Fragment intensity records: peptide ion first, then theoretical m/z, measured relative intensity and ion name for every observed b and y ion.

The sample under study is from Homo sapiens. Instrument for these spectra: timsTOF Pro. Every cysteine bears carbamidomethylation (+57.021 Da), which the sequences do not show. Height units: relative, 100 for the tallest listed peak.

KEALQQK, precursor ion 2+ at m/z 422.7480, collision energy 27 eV
258.145 (I=72) b2
275.171 (I=32) y2
329.182 (I=59) b3
403.230 (I=68) y3
442.266 (I=34) b4
570.325 (I=41) b5
587.351 (I=48) y5
698.383 (I=64) b6
716.394 (I=100) y6

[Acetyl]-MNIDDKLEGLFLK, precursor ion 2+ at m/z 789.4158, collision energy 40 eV
260.197 (I=55) y2
288.101 (I=65) b2
401.185 (I=54) b3
407.265 (I=72) y3
520.349 (I=48) y4
577.371 (I=75) y5
631.239 (I=95) b5
706.413 (I=26) y6
759.334 (I=29) b6
819.497 (I=100) y7
872.418 (I=44) b7
947.592 (I=23) y8
1001.461 (I=36) b8
1058.482 (I=37) b9
1062.619 (I=11) y9
1177.646 (I=29) y10
1290.730 (I=31) y11
1318.635 (I=19) b11
1431.719 (I=30) b12

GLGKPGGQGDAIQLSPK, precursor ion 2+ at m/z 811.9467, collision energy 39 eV
228.134 (I=38) b3
244.166 (I=95) y2
331.198 (I=100) y3
356.229 (I=59) b4
444.282 (I=66) y4
453.282 (I=61) b5
510.303 (I=36) b6
572.340 (I=14) y5
685.424 (I=50) y6
695.383 (I=72) b8
756.461 (I=62) y7
871.488 (I=35) y8
928.510 (I=28) y9
938.469 (I=81) b11
1051.553 (I=62) b12
1056.568 (I=85) y10
1113.590 (I=57) y11
1170.611 (I=16) y12
1267.664 (I=66) y13
1292.696 (I=30) b14
1379.728 (I=14) b15

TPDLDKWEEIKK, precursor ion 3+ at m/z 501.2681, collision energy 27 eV
275.208 (I=64) y2
314.135 (I=47) b3
323.692 (I=44) y5++
427.219 (I=9) b4
517.334 (I=24) y4
538.293 (I=50) y8++
542.246 (I=21) b5
557.756 (I=9) b9++
594.835 (I=44) y9++
614.298 (I=49) b10++
646.377 (I=10) y5
652.348 (I=70) y10++
670.341 (I=19) b6
700.875 (I=100) y11++
832.456 (I=26) y6
856.420 (I=7) b7

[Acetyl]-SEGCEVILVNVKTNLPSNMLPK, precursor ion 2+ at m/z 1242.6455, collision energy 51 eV
244.166 (I=76) y2
357.250 (I=100) y3
488.290 (I=66) y4
1242.604 (I=66) b11
1242.688 (I=41) y11